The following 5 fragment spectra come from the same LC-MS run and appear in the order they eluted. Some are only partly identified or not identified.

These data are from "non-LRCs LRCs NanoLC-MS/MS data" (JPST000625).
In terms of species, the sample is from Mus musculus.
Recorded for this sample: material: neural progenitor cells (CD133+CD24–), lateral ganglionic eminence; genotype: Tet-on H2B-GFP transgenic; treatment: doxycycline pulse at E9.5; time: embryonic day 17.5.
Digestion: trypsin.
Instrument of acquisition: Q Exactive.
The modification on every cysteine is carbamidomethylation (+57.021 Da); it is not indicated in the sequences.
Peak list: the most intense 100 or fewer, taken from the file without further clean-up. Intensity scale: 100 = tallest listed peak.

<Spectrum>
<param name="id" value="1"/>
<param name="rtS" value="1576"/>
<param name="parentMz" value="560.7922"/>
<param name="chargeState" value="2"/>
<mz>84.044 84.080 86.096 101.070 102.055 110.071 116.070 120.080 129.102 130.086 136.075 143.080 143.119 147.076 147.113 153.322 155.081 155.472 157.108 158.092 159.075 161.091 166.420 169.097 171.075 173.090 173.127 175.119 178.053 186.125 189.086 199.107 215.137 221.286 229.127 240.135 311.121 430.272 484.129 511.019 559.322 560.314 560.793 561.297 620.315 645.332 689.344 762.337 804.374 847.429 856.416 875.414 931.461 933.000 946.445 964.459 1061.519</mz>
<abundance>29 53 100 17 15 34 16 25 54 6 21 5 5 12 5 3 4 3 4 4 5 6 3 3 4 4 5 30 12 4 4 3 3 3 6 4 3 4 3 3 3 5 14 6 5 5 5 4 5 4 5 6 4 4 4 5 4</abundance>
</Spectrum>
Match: RFEEELAAR
Chance of being right: 75%
Could also be: none of these, 25%
Peaks accounted for:
| m/z | ion |
|---|---|
| 84.044 | immonium E-H2O |
| 86.096 | immonium L/I |
| 102.055 | immonium E |
| 120.080 | immonium F |
| 158.092 | y1-NH3 |
| 175.119 | y1 |
| 229.127 | y2-NH3 |
| 430.272 | y4 |
| 804.374 | b6 |
| 875.414 | b7 |
| 946.445 | b8 |
| 964.459 | y8 |

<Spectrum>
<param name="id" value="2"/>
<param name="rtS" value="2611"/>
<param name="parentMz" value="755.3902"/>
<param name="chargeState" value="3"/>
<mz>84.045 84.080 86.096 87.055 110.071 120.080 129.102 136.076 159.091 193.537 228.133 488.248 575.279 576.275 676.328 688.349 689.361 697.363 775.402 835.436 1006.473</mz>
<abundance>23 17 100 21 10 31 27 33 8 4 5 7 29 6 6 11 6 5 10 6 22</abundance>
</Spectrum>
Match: VAGHPDVVINNAAGNFISPSER
Chance of being right: 90%
PTMs: none
Error: +6.3 ppm
Bond coverage: 8 of 21
Peaks accounted for:
| m/z | ion |
|---|---|
| 84.045 | immonium E-H2O |
| 86.096 | immonium L/I |
| 87.055 | immonium N |
| 110.071 | immonium H |
| 120.080 | immonium F |
| 228.133 | b3 |
| 488.248 | y4 |
| 575.279 | y5 |
| 676.328 | b7 |
| 688.349 | y6 |
| 775.402 | b8 |
| 835.436 | y7 |
| 1006.473 | y9 |

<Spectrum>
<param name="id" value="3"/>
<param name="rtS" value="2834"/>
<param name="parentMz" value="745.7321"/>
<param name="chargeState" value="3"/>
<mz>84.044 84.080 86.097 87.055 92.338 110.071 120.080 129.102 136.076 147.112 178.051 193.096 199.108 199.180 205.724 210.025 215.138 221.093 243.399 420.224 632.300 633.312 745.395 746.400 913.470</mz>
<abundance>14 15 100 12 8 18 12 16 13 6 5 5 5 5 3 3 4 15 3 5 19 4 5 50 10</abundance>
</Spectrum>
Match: no peptide assigned

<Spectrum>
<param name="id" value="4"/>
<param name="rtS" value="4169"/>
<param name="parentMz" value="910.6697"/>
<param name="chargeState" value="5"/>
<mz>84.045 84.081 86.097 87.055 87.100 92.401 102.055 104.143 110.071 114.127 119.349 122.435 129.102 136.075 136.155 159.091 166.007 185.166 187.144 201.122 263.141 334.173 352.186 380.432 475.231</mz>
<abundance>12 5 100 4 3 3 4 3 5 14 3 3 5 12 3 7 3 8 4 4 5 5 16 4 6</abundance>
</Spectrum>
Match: no confident match

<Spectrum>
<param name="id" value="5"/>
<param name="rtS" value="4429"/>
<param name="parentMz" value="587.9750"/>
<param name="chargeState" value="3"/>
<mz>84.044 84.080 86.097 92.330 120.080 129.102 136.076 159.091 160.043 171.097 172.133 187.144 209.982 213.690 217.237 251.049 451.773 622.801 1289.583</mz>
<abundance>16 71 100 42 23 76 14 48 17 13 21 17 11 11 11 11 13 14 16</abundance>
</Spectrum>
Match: unidentified